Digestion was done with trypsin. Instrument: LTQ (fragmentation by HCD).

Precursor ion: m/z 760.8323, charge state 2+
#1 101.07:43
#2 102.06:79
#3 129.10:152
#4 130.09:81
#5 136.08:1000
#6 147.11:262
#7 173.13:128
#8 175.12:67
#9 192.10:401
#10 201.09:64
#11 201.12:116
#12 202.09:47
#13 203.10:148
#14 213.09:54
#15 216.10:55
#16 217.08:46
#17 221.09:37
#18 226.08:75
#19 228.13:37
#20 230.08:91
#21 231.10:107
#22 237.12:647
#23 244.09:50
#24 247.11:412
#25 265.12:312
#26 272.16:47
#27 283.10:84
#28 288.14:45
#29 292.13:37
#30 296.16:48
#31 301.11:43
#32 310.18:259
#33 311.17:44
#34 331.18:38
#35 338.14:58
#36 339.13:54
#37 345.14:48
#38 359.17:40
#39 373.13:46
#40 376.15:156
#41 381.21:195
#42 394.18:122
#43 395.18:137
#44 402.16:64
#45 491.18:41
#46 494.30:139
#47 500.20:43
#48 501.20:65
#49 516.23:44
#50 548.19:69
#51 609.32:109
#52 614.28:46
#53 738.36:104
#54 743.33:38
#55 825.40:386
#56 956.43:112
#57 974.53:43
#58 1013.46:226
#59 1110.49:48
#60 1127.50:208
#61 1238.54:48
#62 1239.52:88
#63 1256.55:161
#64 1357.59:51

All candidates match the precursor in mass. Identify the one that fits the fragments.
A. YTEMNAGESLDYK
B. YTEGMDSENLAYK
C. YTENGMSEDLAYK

C, i.e. YTENGMSEDLAYK. The number of matched b and y ions is 6 for A, 8 for B and 13 for C.

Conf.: confident
Assigned peaks: y1 at 147.11; y2 at 310.18; y3 at 381.21; y4 at 494.30; y5 at 609.32; y6 at 738.36; y7 at 825.40; y8 at 956.43; y9 at 1013.46; y10 at 1127.50; y11 at 1256.55; y12 at 1357.59; b2 at 265.12; y1-H2O at 129.10; y1-NH3 at 130.09; y11-H2O at 1238.54; y11-NH3 at 1239.52; b2-H2O at 247.11; b3-H2O at 376.15; b4-NH3 at 491.18; b5-NH3 at 548.19; a2 at 237.12; int TE-CO at 203.10; int TE-H2O at 213.09; int EN-CO at 216.10; int SE at 217.08; int EN-H2O at 226.08; int TE at 231.10; int EN at 244.09; int ENG-H2O at 283.10; int ENG at 301.11; int TEN at 345.14; int TENG at 402.16; imm. E at 102.06; imm. Y at 136.08